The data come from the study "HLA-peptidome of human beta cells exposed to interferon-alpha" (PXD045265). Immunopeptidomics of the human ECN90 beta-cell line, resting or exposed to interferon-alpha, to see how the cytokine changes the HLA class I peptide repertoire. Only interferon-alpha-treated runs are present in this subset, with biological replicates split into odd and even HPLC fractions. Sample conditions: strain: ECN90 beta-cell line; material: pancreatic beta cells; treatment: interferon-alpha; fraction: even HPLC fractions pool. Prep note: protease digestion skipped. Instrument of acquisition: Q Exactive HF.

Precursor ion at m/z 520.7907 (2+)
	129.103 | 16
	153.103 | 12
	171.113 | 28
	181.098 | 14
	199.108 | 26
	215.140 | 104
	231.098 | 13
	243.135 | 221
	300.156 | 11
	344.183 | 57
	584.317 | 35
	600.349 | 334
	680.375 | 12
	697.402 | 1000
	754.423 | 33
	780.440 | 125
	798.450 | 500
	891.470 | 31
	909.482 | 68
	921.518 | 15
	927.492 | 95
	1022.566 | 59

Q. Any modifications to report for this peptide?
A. No, none to report.

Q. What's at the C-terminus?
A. Leucine or isoleucine, symbol L/I.

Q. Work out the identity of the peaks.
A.
y5	600.349
y6	697.402
y7	798.450
y8	927.492
b2	243.135
b3	344.183
b8	909.482
y6-NH3	680.375
y7-H2O	780.440
b8-H2O	891.470
a2	215.140
TP-CO internal	171.113
TP-H2O internal	181.098
TP internal	199.108
ET internal	231.098

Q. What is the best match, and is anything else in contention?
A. IETPPTRNI
Confidence: 0.99

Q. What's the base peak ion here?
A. m/z 697.402 is due to y6, that is, the last 6 residues (PPTRNI), charge 1+.

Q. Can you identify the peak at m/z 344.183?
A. For m/z 344.183, the assignment is b3: the first 3 residues (IET), charge 1+.